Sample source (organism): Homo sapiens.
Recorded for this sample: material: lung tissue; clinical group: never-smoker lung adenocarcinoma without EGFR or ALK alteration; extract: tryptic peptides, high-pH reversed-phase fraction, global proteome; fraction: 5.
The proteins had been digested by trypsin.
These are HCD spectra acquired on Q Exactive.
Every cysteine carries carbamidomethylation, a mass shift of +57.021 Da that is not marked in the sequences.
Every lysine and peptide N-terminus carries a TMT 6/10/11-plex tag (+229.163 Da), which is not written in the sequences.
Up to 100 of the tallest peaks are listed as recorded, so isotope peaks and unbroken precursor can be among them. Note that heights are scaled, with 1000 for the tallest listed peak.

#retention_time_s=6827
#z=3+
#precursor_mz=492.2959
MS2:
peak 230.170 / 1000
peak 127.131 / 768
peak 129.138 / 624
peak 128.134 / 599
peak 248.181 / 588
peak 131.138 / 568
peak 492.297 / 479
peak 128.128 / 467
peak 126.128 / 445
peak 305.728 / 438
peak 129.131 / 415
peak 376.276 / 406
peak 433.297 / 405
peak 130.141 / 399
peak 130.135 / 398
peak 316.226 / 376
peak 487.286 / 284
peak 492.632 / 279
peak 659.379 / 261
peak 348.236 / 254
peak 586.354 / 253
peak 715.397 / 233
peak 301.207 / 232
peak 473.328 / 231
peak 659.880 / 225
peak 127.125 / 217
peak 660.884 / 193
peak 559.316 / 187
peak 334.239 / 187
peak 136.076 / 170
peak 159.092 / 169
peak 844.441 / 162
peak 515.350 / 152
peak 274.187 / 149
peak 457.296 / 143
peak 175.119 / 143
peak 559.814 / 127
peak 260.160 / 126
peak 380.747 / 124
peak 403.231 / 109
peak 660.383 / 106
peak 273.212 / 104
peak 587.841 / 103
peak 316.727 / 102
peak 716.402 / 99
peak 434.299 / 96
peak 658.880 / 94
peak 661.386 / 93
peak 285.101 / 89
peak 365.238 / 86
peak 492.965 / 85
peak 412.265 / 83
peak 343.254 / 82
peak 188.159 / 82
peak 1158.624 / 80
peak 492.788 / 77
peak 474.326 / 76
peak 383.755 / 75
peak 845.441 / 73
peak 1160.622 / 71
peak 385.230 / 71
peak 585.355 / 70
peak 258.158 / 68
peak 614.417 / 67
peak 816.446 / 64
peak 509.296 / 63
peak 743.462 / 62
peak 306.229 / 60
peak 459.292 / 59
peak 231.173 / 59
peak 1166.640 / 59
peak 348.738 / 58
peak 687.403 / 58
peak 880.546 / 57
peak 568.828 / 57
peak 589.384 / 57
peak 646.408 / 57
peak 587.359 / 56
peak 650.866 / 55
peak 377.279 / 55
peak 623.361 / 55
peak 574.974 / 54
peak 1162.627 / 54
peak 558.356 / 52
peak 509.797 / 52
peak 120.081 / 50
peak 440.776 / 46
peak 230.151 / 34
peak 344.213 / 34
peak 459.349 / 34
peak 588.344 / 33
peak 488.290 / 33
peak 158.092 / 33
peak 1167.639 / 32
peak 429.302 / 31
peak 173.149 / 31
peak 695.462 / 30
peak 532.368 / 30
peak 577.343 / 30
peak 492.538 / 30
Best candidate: AWVEEVRK (prob. 0.99)
Modifications: only the fixed ones
Error: -3.4 ppm
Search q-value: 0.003
Protein match: Nucleolar protein 10 (NOL10, Q9BSC4)
Protein's organism: Homo sapiens
Order not shown by the fragments: V6-R7
Peaks accounted for:
- 376.276: y1+
- 316.226: y3++
- 380.747: y4++
- 587.841: y7++
- 301.207: b1+
- 487.286: b2+
- 586.354: b3+
- 715.397: b4+
- 844.441: b5+
- 515.350: y2-NH3+
- 614.417: y3-NH3+
- 743.462: y4-NH3+
- 273.212: a1+
- 459.292: a2+
- 558.356: a3+
- 687.403: a4+
- 816.446: a5+
- 492.297: p+++
- 159.092: imm W
- 230.170: tag ion
- 126.128: tag reporter
- 127.125: tag reporter
- 127.131: tag reporter
- 128.128: tag reporter
- 128.134: tag reporter
- 129.131: tag reporter
- 129.138: tag reporter
- 130.135: tag reporter
- 130.141: tag reporter
- 131.138: tag reporter
- 231.173: tag ion iso1
- 316.727: y3++ iso1
- 377.279: y1+ iso1
- 488.290: b2+ iso1
- 492.632: p+++ iso1
- 492.965: p+++ iso2
- 587.359: b3+ iso1
- 588.344: y7++ iso1
- 716.402: b4+ iso1
- 845.441: b5+ iso1